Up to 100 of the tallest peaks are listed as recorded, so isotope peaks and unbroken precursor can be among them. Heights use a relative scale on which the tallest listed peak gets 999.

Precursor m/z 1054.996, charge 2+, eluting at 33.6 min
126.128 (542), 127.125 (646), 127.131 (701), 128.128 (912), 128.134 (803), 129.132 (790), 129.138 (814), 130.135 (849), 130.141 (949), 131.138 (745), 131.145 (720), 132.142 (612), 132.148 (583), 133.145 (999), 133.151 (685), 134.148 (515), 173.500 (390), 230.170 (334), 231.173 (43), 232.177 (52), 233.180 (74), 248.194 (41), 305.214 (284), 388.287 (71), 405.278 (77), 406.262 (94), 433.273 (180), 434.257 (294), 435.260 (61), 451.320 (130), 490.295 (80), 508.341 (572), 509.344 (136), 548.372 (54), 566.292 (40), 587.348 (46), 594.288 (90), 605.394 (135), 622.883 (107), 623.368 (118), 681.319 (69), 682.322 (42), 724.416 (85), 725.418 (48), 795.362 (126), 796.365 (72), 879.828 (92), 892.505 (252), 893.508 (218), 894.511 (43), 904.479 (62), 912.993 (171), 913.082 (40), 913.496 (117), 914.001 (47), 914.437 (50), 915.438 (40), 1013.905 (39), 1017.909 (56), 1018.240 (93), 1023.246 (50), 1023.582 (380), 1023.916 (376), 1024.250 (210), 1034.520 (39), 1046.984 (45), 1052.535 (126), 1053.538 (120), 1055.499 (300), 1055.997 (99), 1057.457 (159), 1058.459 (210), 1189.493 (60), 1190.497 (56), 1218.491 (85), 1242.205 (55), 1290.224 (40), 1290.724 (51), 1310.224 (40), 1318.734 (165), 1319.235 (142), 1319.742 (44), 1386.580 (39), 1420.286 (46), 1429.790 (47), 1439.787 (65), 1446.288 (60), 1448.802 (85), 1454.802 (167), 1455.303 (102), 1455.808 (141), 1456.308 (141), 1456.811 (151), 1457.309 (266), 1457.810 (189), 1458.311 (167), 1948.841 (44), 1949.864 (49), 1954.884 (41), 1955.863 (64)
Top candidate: (+304.21)-EC(+57.02)SNFDC(+57.02)PATDGK(+304.21), probability 0.99
Mods: a TMTpro tag on the N-terminus, carbamidomethylation on C2, carbamidomethylation on C7 and a TMTpro tag on K13; Formula: C75[13C]14H139N19[15N]4O31S2; Share of listed intensity explained: 70%; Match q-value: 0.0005
Annotation: 133.15 (reporter ion), 130.14 (reporter ion), 128.13 (reporter ion), 130.14 (reporter ion), 129.14 (reporter ion), 128.13 (reporter ion), 129.13 (reporter ion), 131.14 (reporter ion), 131.15 (reporter ion), 127.13 (reporter ion), 133.15 (reporter ion), 127.13 (reporter ion), 132.14 (reporter ion), 132.15 (reporter ion), 508.34 (y2), 126.13 (reporter ion), 134.15 (reporter ion), 434.26 (b1), 305.21 (cleaved tag), 892.51 (y6), 893.51 (y6+i), 1058.46 (b6+i), 1057.46 (b6), 509.34 (y2+i), 451.32 (y1), 795.36 (b4), 1052.54 (y7), 1053.54 (y7+i), 623.37 (y3), 406.26 (a1), 594.29 (b2), 724.42 (y4), 796.37 (b4+i), 681.32 (b3), 435.26 (b1+i), 725.42 (y4+i), 894.51 (y6+2i), 682.32 (b3+i), 566.29 (a2), 1034.52 (y7-H2O)

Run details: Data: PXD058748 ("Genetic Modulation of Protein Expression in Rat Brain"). In terms of species, the sample is from Rattus norvegicus. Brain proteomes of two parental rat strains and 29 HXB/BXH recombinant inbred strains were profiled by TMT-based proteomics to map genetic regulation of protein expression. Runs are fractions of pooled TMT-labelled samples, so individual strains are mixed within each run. Recorded for this sample: material: whole brain. The proteins had been digested by trypsin. Mass spectrometer: Orbitrap Fusion. Fragmentation method: HCD.